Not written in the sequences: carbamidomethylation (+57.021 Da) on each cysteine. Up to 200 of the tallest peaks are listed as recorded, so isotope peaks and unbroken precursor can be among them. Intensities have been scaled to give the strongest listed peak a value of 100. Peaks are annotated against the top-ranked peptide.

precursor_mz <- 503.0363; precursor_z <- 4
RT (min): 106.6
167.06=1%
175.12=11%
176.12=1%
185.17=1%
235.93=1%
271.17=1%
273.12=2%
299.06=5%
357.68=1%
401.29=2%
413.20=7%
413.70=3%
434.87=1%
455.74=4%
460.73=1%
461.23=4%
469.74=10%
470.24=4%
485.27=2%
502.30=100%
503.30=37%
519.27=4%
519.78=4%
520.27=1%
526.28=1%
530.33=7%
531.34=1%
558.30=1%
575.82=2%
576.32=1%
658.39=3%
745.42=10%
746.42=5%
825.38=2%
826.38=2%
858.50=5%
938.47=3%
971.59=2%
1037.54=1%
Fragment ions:
m/z 175.12: y1+
m/z 938.47: b8+
m/z 469.74: b8++
m/z 1037.54: b9+
m/z 519.27: b9++
m/z 575.82: b10++
m/z 460.73: b8-H2O++
m/z 461.23: b8-NH3++
m/z 176.12: y1+ isotope
m/z 470.24: b8++ isotope
m/z 519.78: b9++ isotope
m/z 576.32: b10++ isotope
Plausible peptides:
- NPRYGNHVVLLLKMQAR (85%)
Mods: none | Molecular formula: C89H149N29O22S | Calculated monoisotopic mass: 2008.1153 Da | Mass error: +0.4 ppm | Matched intensity: 19% | Bond coverage: 4 of 16 | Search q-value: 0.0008 | Species: Mus musculus | Observed mass: 2008.116 Da

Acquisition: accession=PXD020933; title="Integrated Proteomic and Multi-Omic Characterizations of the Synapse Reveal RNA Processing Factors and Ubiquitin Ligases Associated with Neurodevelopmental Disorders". Species in the dataset: Homo sapiens and Mus musculus. The sample: material: fetal cortex; time: third trimester; extract: postsynaptic density fraction. Digestion enzyme: trypsin. Which instrument and fragmentation? Q Exactive and HCD.